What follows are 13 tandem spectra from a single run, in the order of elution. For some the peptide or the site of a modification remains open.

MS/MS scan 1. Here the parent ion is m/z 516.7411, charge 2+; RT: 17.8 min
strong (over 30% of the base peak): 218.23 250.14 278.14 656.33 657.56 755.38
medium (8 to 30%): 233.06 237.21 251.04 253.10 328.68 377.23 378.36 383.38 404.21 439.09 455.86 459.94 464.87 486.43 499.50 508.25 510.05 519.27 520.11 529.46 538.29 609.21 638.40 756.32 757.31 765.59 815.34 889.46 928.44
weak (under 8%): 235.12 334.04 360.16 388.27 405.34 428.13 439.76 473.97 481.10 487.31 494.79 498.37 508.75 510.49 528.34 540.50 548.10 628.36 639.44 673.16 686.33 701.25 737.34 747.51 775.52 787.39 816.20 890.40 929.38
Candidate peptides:
* NYVHDGEAK (confidence 99%)
Precursor error: +0.4 ppm
Share of listed intensity explained: 57%
Backbone bonds with an ion: 7 of 8
Peak annotations: 218.23 (y2); 404.21 (y4); 519.27 (y5); 656.33 (y6); 328.68 (y6^2); 755.38 (y7); 378.36 (y7^2); 459.94 (y8^2); 278.14 (b2); 377.23 (b3); 686.33 (b6); 815.34 (b7); 737.34 (y7-18); 360.16 (b3-17); 250.14 (a2); 787.39 (a7); 405.34 (y4 M+1); 520.11 (y5 M+1); 756.32 (y7 M+1); 816.20 (b7 M+1)

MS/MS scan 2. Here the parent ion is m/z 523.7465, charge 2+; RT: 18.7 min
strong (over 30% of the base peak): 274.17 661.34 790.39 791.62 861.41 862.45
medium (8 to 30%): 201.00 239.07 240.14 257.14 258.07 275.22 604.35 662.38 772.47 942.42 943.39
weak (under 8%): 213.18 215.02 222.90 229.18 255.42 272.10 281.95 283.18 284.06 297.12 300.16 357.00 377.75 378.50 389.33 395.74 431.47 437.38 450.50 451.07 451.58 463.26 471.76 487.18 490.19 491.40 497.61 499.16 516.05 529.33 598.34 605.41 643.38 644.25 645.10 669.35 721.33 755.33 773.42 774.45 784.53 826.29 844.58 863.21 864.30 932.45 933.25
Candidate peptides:
* NAAEGNTDVR (confidence 99%)
Precursor error: -0.4 ppm
Share of listed intensity explained: 69%
Backbone bonds with an ion: 8 of 9
Peak annotations: 274.17 (y2); 389.33 (y3); 490.19 (y4); 604.35 (y5); 661.34 (y6); 790.39 (y7); 395.74 (y7^2); 861.41 (y8); 932.45 (y9); 257.14 (b3); 643.38 (y6-18); 772.47 (y7-18); 239.07 (b3-18); 240.14 (b3-17); 755.33 (b8-18); 229.18 (a3); 605.41 (y5 M+1); 662.38 (y6 M+1); 862.45 (y8 M+1); 933.25 (y9 M+1)

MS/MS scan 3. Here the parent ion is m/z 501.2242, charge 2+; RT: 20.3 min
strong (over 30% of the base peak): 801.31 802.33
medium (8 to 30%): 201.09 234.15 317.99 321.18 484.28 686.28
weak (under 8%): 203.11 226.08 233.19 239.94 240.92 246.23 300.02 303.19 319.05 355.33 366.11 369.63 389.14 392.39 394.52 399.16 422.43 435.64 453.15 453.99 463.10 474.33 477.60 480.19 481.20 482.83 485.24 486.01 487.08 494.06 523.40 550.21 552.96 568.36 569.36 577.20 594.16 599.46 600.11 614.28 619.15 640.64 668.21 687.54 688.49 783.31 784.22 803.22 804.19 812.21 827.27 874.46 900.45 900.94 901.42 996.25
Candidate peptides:
* TVDSDYSSK (confidence 99%)
Precursor error: -1.1 ppm
Share of listed intensity explained: 63%
Backbone bonds with an ion: 6 of 8
Peak annotations: 234.15 (y2); 321.18 (y3); 484.28 (y4); 686.28 (y6); 801.31 (y7); 900.45 (y8); 201.09 (b2); 303.19 (y3-18); 783.31 (y7-18); 485.24 (y4 M+1); 802.33 (y7 M+1)

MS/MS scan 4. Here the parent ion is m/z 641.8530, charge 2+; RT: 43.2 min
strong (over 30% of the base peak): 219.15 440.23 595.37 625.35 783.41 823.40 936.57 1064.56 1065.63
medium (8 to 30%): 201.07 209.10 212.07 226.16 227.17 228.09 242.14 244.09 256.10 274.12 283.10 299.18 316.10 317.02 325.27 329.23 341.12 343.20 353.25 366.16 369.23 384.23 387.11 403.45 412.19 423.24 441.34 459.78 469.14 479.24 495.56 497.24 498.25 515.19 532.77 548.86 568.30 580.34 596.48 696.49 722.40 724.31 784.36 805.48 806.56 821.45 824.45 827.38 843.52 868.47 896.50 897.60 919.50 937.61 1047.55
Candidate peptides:
* DKPVPNATLQVT (confidence 99%)
Precursor error: -1.1 ppm
Share of listed intensity explained: 43%
Backbone bonds with an ion: 7 of 11
Peak annotations: 219.15 (y2); 843.52 (y8); 244.09 (b2); 341.12 (b3); 440.23 (b4); 722.40 (b7); 823.40 (b8); 936.57 (b9); 1064.56 (b10); 201.07 (y2-18); 226.16 (b2-18); 423.24 (b4-17); 805.48 (b8-18); 919.50 (b9-17); 1047.55 (b10-17); 412.19 (a4); 441.34 (b4 M+1); 806.56 (b8-18 M+1); 824.45 (b8 M+1); 1065.63 (b10 M+1)

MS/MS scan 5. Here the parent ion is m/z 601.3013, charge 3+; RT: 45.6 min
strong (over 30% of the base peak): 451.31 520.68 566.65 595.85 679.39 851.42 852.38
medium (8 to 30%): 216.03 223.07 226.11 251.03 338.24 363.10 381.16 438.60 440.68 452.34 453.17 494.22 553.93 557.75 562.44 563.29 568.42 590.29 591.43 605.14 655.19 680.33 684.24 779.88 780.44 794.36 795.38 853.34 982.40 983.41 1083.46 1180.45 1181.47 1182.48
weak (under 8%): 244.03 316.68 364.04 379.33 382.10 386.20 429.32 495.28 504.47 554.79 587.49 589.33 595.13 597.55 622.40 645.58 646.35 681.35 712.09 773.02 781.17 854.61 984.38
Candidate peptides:
* NEHLKPTMGDIDLYR (confidence 99%)
Precursor error: -0.4 ppm
Share of listed intensity explained: 53%
Backbone bonds with an ion: 12 of 14
Peak annotations: 338.24 (y2); 451.31 (y3); 679.39 (y5); 794.36 (y6); 851.42 (y7); 982.40 (y8); 1083.46 (y9); 1180.45 (y10); 655.19 (y11^2); 779.88 (y13^2); 520.68 (y13^3); 563.29 (y14^3); 244.03 (b2); 381.16 (b3); 494.22 (b4); 622.40 (b5); 562.44 (b10^2); 363.10 (b3-18); 216.03 (a2); 226.11 (b2-18 or y3^2); 382.10 (b3 M+1); 495.28 (b4 M+1); 680.33 (y5 M+1); 795.38 (y6 M+1); 852.38 (y7 M+1); 983.41 (y8 M+1)

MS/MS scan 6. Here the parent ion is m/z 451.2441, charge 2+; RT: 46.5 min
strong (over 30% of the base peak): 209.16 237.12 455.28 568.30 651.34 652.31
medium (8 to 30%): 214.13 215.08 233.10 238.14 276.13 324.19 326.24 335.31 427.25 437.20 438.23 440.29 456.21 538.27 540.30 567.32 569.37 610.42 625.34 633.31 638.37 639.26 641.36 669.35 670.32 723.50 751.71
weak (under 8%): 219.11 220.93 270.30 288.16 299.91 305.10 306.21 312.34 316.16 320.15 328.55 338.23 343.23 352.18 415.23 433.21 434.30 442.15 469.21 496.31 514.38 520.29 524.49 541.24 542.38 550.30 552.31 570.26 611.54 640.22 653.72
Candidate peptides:
* HVSMITIT (confidence 98%)
Precursor error: -0.3 ppm
Share of listed intensity explained: 67%
Backbone bonds with an ion: 5 of 7
Peak annotations: 233.10 (y2); 237.12 (b2); 324.19 (b3); 455.28 (b4); 568.30 (b5); 669.35 (b6); 335.31 (b6^2); 316.16 (y3-18); 219.11 (b2-18); 306.21 (b3-18); 437.20 (b4-18); 550.30 (b5-18); 651.34 (b6-18); 209.16 (a2); 427.25 (a4); 540.30 (a5); 641.36 (a6); 438.23 (b4-18 M+1); 456.21 (b4 M+1); 569.37 (b5 M+1); 652.31 (b6-18 M+1); 670.32 (b6 M+1)

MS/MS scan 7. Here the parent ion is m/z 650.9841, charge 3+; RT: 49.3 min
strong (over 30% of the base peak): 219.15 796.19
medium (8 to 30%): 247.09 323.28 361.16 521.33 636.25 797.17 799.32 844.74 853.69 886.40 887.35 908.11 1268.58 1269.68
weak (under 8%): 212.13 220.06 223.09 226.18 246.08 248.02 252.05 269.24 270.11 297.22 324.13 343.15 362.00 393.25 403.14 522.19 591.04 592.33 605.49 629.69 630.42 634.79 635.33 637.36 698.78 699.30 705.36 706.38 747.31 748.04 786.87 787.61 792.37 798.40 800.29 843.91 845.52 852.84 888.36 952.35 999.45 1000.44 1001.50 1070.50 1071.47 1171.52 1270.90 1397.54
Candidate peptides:
* M[Oxidation]VNPPKPGDISYDQFAR (confidence 99%)
Precursor error: -0.0 ppm
Share of listed intensity explained: 67%
Backbone bonds with an ion: 13 of 16
Peak annotations: 246.08 (y2); 393.25 (y3); 521.33 (y4); 636.25 (y5); 799.32 (y6); 886.40 (y7); 999.45 (y8); 1171.52 (y10); 1268.58 (y11); 634.79 (y11^2); 698.78 (y12^2); 747.31 (y13^2); 796.19 (y14^2); 852.84 (y15^2); 247.09 (b2); 361.16 (b3); 952.35 (b9); 853.69 (b15^2); 843.91 (y15-18^2); 219.15 (a2); 362.00 (b3 M+1); 522.19 (y4 M+1); 637.36 (y5 M+1); 800.29 (y6 M+1); 887.35 (y7 M+1); 1000.44 (y8 M+1); 1269.68 (y11 M+1)

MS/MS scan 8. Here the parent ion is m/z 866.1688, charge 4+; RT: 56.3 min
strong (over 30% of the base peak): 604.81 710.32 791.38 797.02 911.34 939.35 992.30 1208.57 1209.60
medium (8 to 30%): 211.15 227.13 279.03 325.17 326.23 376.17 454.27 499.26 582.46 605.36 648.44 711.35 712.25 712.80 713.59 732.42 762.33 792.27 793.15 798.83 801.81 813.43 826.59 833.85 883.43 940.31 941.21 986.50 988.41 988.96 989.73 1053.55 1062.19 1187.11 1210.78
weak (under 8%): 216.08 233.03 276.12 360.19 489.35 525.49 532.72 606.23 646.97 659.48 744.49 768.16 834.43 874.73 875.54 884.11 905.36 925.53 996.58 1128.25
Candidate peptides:
* YDPINEPFDPNRHNAVFQVPDASKPEGTVAH (confidence 90%)
Precursor error: +0.7 ppm
Share of listed intensity explained: 34%
Backbone bonds with an ion: 11 of 30
Peak annotations: 227.13 (y2); 710.32 (y7); 925.53 (y9); 996.58 (y10); 1208.57 (y12); 604.81 (y12^2); 791.38 (y22^3); 992.30 (y27^3); 1062.19 (y29^3); 279.03 (b2); 376.17 (b3); 489.35 (b4); 732.42 (b6); 875.54 (b23^3); 711.35 (y7 M+1); 1209.60 (y12 M+1)

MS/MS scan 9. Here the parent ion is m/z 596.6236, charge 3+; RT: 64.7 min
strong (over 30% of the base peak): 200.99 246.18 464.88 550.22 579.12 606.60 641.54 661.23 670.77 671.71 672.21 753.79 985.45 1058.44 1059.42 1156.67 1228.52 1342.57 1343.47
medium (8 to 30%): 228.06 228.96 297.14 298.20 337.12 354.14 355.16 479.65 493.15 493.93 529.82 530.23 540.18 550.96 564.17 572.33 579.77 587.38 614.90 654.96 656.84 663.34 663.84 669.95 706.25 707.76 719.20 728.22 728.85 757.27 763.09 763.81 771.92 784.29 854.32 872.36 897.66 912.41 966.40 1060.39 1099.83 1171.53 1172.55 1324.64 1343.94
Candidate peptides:
* DAGPSMIRDDIGNISIN (confidence 75%)
Peak annotations: 246.18 (y2); 1058.44 (b10); 529.82 (b10^2); 1171.53 (b11); 1228.52 (b12); 614.90 (b12^2); 1342.57 (b13); 671.71 (b13^2); 728.85 (b14^2); 771.92 (b15^2); 228.06 (y2-18); 1343.47 (b13 M+1)

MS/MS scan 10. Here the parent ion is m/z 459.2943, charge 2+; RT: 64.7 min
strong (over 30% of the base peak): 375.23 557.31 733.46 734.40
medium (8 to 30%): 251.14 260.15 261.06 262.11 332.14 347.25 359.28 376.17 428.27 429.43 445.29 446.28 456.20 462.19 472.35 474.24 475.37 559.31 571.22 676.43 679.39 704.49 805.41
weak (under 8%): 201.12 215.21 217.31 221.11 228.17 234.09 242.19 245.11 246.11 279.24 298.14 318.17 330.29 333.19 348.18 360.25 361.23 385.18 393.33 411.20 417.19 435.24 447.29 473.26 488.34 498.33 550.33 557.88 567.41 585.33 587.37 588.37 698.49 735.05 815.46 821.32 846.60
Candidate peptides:
* ALGGFLVLK (confidence 99%)
Precursor error: -0.6 ppm
Share of listed intensity explained: 33%
Backbone bonds with an ion: 6 of 8
Peak annotations: 260.15 (y2); 359.28 (y3); 472.35 (y4); 676.43 (y6); 733.46 (y7); 846.60 (y8); 446.28 (b5); 559.31 (b6); 428.27 (b5-18); 447.29 (b5 M+1); 734.40 (y7 M+1)

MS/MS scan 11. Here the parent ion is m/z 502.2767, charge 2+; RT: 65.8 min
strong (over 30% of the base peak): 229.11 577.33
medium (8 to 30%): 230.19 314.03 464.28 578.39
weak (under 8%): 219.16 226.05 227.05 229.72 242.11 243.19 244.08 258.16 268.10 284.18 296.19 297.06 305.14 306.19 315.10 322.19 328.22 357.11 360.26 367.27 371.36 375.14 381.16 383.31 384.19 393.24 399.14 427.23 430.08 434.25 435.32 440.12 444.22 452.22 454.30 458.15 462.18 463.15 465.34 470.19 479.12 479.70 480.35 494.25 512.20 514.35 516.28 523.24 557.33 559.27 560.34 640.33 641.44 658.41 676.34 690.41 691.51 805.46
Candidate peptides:
* AFSSSPVVPL (confidence 99%)
Precursor error: +0.2 ppm
Share of listed intensity explained: 52%
Backbone bonds with an ion: 7 of 9
Peak annotations: 229.11 (y2); 328.22 (y3); 427.23 (y4); 219.16 (b2); 306.19 (b3); 393.24 (b4); 480.35 (b5); 577.33 (b6); 676.34 (b7); 375.14 (b4-18); 462.18 (b5-18); 559.27 (b6-18); 658.41 (b7-18); 452.22 (a5); 578.39 (b6 M+1)

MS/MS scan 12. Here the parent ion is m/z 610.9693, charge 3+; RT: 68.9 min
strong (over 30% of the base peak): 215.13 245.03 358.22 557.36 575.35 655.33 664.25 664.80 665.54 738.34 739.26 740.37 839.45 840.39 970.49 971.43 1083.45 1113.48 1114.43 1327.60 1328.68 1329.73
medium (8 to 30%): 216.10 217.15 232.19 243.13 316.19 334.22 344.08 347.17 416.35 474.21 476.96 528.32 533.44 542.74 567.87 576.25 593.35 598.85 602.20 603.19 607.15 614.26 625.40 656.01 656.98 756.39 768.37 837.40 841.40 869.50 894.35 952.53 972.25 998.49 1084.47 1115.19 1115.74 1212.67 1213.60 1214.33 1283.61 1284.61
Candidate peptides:
* TLTSVHEAMLEDVAFPA (confidence 99%)
Precursor error: -0.5 ppm
Share of listed intensity explained: 47%
Backbone bonds with an ion: 10 of 16
Peak annotations: 334.22 (y3); 665.54 (y12^2); 215.13 (b2); 316.19 (b3); 768.37 (b7); 839.45 (b8); 970.49 (b9); 1083.45 (b10); 542.74 (b10^2); 1212.67 (b11); 607.15 (b11^2); 1327.60 (b12); 664.80 (b12^2); 476.96 (b9-18^2); 533.44 (b10-18^2); 655.33 (b12-18^2); 740.37 (b14-18^2 or a7); 840.39 (b8 M+1); 971.43 (b9 M+1); 1084.47 (b10 M+1); 1213.60 (b11 M+1); 1328.68 (b12 M+1)

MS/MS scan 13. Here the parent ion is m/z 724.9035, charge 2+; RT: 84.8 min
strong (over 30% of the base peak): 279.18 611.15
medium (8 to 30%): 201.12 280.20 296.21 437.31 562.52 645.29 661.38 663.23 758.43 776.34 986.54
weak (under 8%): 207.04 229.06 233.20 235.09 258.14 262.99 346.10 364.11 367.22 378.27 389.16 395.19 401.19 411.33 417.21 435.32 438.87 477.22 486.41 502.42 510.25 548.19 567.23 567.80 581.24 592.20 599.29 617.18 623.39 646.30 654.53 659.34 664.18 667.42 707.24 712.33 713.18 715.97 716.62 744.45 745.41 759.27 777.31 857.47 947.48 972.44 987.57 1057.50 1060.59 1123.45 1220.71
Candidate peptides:
* DLPHELIELLEK (confidence 99%)
Precursor error: +0.1 ppm
Share of listed intensity explained: 28%
Backbone bonds with an ion: 8 of 11
Peak annotations: 389.16 (y3); 502.42 (y4); 744.45 (y6); 857.47 (y7); 986.54 (y8); 562.52 (y9^2); 1220.71 (y10); 611.15 (y10^2); 667.42 (y11^2); 229.06 (b2); 592.20 (b5); 947.48 (b8); 1060.59 (b9); 258.14 (y2-18); 201.12 (a2); 435.32 (a4); 987.57 (y8 M+1)

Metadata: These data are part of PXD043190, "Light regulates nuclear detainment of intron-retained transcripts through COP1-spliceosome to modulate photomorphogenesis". Sample organism: Arabidopsis thaliana. Proteolysis: trypsin. Peptides were fragmented with HCD and the spectra were recorded on Orbitrap Fusion. Fragment masses are of low resolution, good to about 0.5 m/z.